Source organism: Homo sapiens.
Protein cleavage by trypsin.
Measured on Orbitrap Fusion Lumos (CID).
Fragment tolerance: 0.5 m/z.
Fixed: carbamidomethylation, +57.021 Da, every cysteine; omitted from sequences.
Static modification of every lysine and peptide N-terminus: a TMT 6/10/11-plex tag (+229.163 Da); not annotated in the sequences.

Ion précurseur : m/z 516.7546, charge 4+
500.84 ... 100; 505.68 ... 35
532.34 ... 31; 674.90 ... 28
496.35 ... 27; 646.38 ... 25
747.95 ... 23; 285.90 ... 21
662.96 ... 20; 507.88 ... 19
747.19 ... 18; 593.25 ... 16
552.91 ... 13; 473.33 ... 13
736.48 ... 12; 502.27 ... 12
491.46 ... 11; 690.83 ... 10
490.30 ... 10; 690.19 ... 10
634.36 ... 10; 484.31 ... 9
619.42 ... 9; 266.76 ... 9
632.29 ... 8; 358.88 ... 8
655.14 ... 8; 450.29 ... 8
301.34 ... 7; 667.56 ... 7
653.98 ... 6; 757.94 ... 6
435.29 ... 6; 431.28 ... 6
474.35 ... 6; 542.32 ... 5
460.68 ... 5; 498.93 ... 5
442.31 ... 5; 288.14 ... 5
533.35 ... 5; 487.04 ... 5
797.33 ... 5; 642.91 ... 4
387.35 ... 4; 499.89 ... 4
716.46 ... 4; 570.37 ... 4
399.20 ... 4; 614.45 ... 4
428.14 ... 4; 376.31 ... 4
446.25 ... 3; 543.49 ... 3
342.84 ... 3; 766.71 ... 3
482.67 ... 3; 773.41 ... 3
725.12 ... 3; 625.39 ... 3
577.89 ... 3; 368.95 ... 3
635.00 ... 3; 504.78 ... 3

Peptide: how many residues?
It contains 16 residues.

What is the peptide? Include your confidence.
1) ESM[+15.9949]FGYHGHGPSPFLR, probability 99%

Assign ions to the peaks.
288.14 y2, 435.29 y3, 532.34 y4, 266.76 y4^2, 619.42 y5, 716.46 y6, 773.41 y7, 484.31 y9^2, 552.91 y10^2, 634.36 y11^2, 662.96 y12^2, 736.48 y13^2, 491.46 y13^3, 446.25 b2, 593.25 b3, 797.33 b5, 646.38 b9^2, 674.90 b10^2, 533.35 y4 13C

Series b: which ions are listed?
b2, b3, b5, b9 and b10.